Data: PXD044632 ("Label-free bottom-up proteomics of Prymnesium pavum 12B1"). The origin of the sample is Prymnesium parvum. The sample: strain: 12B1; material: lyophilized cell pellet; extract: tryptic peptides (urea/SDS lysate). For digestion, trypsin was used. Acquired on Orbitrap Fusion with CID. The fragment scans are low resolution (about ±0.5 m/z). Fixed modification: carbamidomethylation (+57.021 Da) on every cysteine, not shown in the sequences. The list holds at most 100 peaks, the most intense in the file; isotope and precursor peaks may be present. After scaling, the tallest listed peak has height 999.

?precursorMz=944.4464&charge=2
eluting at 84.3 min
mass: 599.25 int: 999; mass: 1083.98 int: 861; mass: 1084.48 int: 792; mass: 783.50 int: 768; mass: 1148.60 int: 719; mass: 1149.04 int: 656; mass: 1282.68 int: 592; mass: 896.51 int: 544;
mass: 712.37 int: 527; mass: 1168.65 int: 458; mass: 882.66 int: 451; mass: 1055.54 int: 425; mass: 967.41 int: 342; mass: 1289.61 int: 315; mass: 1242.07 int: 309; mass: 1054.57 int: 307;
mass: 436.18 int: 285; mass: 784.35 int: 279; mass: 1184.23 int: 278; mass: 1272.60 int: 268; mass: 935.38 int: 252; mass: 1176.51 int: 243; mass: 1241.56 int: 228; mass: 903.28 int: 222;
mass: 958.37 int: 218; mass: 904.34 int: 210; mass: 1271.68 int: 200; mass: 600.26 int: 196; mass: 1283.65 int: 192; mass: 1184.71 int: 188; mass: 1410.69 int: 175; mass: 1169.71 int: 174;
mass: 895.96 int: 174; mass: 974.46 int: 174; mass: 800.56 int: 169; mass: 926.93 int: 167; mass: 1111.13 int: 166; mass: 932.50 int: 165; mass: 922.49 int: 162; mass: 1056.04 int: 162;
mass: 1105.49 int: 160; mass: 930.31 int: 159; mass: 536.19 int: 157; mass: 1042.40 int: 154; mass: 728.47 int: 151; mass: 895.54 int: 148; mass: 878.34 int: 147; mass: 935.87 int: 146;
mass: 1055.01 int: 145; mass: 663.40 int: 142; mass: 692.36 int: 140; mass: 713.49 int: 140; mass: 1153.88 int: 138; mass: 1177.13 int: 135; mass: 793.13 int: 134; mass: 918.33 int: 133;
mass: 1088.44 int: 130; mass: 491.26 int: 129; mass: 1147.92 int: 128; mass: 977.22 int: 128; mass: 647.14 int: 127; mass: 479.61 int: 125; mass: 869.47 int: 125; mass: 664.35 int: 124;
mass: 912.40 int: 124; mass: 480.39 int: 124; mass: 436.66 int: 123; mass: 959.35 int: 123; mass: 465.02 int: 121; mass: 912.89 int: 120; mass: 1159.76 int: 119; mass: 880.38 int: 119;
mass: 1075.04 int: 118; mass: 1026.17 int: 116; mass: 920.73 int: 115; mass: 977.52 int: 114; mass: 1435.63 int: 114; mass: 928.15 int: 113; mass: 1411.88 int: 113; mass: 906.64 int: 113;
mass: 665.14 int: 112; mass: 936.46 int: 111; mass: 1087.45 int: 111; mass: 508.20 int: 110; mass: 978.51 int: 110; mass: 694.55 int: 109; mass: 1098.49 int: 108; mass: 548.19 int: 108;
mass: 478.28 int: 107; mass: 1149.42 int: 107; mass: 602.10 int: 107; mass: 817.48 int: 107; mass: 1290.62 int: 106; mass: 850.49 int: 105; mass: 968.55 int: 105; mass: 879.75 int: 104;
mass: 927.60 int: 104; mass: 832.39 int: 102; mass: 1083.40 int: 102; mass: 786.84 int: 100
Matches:
#1 AGADYQNNSALALYGTMK [firm, 99%]
Modified residues: none
Mass error: -2.7 ppm
Intensity explained: 38%
Bonds covered: 11 of 17
Protein match: arginine--tRNA ligase (AB1Y20_016477, A0AB34IFZ3)
Residues whose order the peaks leave open: A1-G2, A3-Y5, G15-K18
Ion assignments: 436.18 is y4, 599.25 is y5, 712.37 is y6, 783.50 is y7, 896.51 is y8, 967.41 is y9, 1054.57 is y10, 1168.65 is y11, 1282.68 is y12, 1410.69 is y13, 880.38 is y16^2, 478.28 is b5, 1105.49 is b11, 1176.51 is b12, 1289.61 is b13, 1087.45 is b11-H2O, 1088.44 is b11-NH3, 1272.60 is b13-NH3, 1435.63 is b14-NH3, 935.38 is p-H2O^2, 600.26 is y5 13C, 713.49 is y6 13C, 784.35 is y7 13C, 968.55 is y9 13C, 1169.71 is y11 13C, 1283.65 is y12 13C, 1290.62 is b13 13C, 1411.88 is y13 13C